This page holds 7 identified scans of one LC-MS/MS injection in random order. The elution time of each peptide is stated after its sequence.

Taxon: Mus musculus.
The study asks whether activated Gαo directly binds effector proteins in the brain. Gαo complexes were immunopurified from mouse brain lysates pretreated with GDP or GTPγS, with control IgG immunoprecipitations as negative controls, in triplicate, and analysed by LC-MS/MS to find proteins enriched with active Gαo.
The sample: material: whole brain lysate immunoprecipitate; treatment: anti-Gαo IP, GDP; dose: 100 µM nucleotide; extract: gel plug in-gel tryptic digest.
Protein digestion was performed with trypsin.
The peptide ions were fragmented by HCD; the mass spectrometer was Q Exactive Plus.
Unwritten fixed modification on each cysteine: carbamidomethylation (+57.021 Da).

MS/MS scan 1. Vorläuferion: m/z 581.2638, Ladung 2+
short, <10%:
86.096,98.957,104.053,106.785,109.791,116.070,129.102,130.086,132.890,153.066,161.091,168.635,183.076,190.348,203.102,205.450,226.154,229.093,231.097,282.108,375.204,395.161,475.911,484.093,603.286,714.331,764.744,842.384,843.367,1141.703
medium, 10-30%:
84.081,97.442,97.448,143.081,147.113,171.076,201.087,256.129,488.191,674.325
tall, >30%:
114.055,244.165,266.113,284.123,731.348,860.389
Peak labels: {"y1 +K": 147.113, "y2 +P": 244.165, "y3 +M": 375.204, "y5 +NN": 603.286, "y6 +A": 674.325, "y7 +G": 731.348, "y8 +E": 860.389, "b1 +(ac)-A": 114.055, "b2 +S": 201.087, "b5 +TEG": 488.191, "y1-18": 129.102, "y1-17": 130.086, "y2-18": 226.154, "y7-17": 714.331, "y8-18": 842.384, "y8-17": 843.367, "b2-18": 183.076, "b3-18": 284.123, "TE-28 internal": 203.102, "NN internal": 229.093, "TE internal": 231.097, "K-17 immonium": 84.081, "M immonium": 104.053}
Top hit: (ac)-ASTEGANNMPK
Confidence: almost certain
Eluted at 46.4 min

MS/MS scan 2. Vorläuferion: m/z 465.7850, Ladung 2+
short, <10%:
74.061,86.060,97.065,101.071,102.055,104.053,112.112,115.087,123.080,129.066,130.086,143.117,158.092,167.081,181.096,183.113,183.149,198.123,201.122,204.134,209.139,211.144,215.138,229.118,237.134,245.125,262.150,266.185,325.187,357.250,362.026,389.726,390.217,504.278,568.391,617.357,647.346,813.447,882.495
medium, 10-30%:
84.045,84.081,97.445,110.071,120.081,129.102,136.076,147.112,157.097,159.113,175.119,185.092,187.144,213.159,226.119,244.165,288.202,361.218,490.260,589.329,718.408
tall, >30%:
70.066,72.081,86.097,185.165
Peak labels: {"y1 +R": 175.119, "y2 +L": 288.202, "y4 +TD": 504.278, "y5 +I": 617.357, "y6 +T": 718.408, "b2 +IV": 213.159, "y1-17": 158.092, "a2": 185.165, "V immonium": 72.081, "T immonium": 74.061, "L/I immonium": 86.097}
Top hit: IVTITDLR
Confidence: almost certain
Eluted at 90.9 min

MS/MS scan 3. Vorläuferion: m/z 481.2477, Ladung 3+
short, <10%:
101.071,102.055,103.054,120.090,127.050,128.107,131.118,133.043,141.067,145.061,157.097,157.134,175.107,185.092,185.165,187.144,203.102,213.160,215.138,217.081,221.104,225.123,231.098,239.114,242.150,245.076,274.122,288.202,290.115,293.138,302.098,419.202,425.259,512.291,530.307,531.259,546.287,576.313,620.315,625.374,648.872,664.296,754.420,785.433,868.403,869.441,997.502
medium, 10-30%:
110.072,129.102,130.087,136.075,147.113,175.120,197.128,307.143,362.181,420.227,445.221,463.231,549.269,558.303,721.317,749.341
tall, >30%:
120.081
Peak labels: {"y1 +R": 175.120, "y2 +L": 288.202, "y3 +H": 425.259, "y4 +S": 512.291, "y5 +L": 625.374, "y6 +E": 754.420, "y7 +D": 869.441, "y8 +Q": 997.502, "y10^2 +EL": 620.315, "b2 +TT": 203.102, "b4 +EL": 445.221, "b2-18": 185.092, "a2": 175.107, "Q immonium": 101.071, "E immonium": 102.055, "H immonium": 110.072}
Top hit: TTELQDELSHLR
Confidence: almost certain
Eluted at 103.6 min

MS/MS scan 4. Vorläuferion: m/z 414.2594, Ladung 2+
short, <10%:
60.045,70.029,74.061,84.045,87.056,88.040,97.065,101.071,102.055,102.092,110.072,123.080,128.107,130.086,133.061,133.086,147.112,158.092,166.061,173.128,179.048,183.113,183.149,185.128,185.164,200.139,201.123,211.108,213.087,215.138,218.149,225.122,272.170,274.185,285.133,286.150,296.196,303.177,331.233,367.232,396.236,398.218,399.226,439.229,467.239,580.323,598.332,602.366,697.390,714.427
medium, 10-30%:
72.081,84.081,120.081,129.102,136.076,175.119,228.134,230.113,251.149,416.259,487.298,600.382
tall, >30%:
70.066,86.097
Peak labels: {"y1 +R": 175.119, "y2 +Q": 303.177, "y3 +L": 416.259, "y4 +A": 487.298, "y5 +L": 600.382, "y6 +N": 714.427, "b2 +LN": 228.134, "y1-17": 158.092, "y2-17": 286.150, "b2-17": 211.108, "a2": 200.139, "LA internal": 185.128, "Q-17 immonium": 84.045, "L/I immonium": 86.097, "N immonium": 87.056, "Q immonium": 101.071}
Top hit: LNLALQR
Confidence: almost certain
Eluted at 74.8 min

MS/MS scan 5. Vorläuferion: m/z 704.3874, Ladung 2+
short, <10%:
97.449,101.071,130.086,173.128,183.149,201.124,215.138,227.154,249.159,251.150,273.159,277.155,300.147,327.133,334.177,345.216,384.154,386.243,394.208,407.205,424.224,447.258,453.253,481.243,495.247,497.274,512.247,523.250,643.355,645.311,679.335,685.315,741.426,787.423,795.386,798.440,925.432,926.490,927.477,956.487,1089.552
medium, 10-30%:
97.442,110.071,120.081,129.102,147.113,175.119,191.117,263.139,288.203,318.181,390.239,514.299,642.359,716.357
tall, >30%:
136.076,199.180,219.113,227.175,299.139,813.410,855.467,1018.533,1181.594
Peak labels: {"y1 +R": 175.119, "y2 +I": 288.203, "y4 +PE": 514.299, "y5 +Q": 642.359, "y6 +V": 741.426, "y7 +G": 798.440, "y8 +G": 855.467, "y9 +Y": 1018.533, "y10 +Y": 1181.594, "b2 +LI": 227.175, "b3 +Y": 390.239, "y4-17": 497.274, "a2": 199.180, "IY-28 internal": 249.159, "IY internal": 277.155, "YY-28 internal": 299.139, "YY internal": 327.133, "YYG internal": 384.154, "Q immonium": 101.071, "Y immonium": 136.076}
Top hit: LIYYGGVQPEIR
Confidence: almost certain
Eluted at 102.5 min

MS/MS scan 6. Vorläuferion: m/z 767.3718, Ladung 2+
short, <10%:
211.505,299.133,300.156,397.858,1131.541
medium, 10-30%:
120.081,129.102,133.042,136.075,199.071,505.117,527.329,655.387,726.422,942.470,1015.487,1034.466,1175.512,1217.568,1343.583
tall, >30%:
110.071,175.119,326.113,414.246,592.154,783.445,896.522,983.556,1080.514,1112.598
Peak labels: {"y1 +R": 175.119, "y4 +PAA": 414.246, "y5 +L": 527.329, "y6 +Q": 655.387, "y7 +A": 726.422, "y8 +G": 783.445, "y9 +L": 896.522, "y10 +S": 983.556, "y11 +E": 1112.598, "b12": 1217.568, "C(cam) immonium": 133.042}
Top hit: SSSCESLGAQLPAAR
Confidence: almost certain
Eluted at 74.3 min

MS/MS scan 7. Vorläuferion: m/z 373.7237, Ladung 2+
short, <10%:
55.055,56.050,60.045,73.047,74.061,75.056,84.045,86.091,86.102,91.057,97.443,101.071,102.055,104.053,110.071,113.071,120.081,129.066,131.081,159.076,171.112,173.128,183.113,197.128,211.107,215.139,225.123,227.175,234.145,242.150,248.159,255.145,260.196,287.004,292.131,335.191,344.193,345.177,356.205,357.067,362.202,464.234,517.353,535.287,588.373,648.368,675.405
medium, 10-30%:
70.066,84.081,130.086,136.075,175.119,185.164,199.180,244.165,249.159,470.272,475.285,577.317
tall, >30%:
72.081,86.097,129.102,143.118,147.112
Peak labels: {"y1 +K": 147.112, "y2 +S": 234.145, "y3 +Q": 362.202, "y4 +L": 475.285, "y5 +L": 588.373, "y6 +S": 675.405, "b2 +AS": 159.076, "y1-18": 129.102, "y1-17": 130.086, "y3-18": 344.193, "y3-17": 345.177, "a2": 131.081, "a3": 244.165, "S immonium": 60.045, "Q-17 immonium": 84.045, "K-17 immonium": 84.081, "L/I immonium": 86.097, "Q immonium": 101.071}
Top hit: ASLLQSK
Confidence: almost certain
Eluted at 41.9 min